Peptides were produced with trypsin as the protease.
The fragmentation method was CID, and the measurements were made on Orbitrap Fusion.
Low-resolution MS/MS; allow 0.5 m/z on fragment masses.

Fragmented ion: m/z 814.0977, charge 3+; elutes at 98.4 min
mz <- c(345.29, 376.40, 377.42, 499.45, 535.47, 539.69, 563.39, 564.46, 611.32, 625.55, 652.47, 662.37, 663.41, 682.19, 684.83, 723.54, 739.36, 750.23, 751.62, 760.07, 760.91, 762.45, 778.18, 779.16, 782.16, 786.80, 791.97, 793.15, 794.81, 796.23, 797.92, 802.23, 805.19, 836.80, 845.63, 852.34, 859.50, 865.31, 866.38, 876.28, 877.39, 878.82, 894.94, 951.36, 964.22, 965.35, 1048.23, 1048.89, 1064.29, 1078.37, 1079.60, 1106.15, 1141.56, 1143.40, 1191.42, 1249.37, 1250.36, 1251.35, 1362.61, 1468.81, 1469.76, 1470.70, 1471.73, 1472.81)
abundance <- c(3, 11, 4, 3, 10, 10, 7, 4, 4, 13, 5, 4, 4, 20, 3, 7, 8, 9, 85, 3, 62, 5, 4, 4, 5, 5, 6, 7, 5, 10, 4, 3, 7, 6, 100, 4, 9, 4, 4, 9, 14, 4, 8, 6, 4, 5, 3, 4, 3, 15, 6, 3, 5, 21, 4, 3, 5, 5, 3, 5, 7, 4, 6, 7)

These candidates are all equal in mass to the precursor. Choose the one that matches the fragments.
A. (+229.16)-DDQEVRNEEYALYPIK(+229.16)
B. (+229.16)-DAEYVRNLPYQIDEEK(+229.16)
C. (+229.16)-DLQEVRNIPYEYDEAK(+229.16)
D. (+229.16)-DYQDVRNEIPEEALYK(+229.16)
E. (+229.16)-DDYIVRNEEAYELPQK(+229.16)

D, that is, (+229.16)-DYQDVRNEIPEEALYK(+229.16). Per candidate, the matched b and y ions number 4 for A, 8 for B, 4 for C, 20 for D and 5 for E.

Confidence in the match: 0.99
Fragment matches: b1 345.29 | y1 376.40 | y1 13C 377.42 | y2 or y7(2+) 539.69 | b8(2+) 625.55 | b9(2+) 682.19 | y4 723.54 | b4 751.62 | y11(2+) 796.23 | y12(2+) 845.63 | b12(2+) 859.50 | y15(2+) 1048.89